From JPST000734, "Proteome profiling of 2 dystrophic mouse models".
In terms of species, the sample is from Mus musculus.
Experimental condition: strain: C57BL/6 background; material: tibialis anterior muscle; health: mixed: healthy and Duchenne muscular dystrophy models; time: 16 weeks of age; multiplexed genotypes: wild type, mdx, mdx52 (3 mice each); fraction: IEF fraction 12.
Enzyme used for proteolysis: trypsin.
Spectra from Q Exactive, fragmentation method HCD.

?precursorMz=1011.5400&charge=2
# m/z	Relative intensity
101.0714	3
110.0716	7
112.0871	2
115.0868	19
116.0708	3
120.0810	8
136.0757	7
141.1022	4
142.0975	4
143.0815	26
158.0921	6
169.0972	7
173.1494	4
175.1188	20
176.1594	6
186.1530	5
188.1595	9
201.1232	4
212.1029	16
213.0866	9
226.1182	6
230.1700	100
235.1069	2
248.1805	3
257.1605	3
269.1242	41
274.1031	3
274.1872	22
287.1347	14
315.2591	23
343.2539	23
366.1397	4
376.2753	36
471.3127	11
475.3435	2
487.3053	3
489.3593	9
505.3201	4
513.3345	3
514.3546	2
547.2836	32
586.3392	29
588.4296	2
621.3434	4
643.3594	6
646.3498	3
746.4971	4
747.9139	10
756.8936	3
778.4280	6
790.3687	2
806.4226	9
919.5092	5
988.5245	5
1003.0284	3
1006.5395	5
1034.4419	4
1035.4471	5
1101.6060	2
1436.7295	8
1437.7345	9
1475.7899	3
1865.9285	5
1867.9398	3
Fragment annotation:
y(1) +R: 175.1188
y(2) +V: 274.1872
y(5) +SGE: 547.2836
y(7) +QD: 790.3687
y(13): 1436.7295
b(1) +[+229.1629]-I: 343.2539
b(2) +Q: 471.3127
b(3) +D: 586.3392
b(4) +G: 643.3594
b(5) +Y: 806.4226
b(6) +L: 919.5092
b(7) +S: 1006.5395
b(11): 1475.7899
y(1)-NH3: 158.0921
y(2)-NH3: 257.1605
b(7)-H2O: 988.5245
b(8)-H2O: 1101.6060
a(1): 315.2591
a(5): 778.4280
prec-NH3++: 1003.0284
internal SGE: 274.1031
imm(Q): 101.0714
imm(R-NH3): 112.0871
imm(Y): 136.0757
tag ion: 230.1700
y(13) iso1: 1437.7345
Putative peptide: [+229.1629]-IQDGYLSLLQDSGEVR
Probability correct: 0.99
PTMs: a TMT 6/10/11-plex tag on the N-terminus
Precursor error: +1.1 ppm
Matched intensity: 53%
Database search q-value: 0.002
Source protein: Eukaryotic translation initiation factor 5A-1 (Eif5a, P63242)
Location: 94-109
Order taken from the database: Q10-D11, S12-E14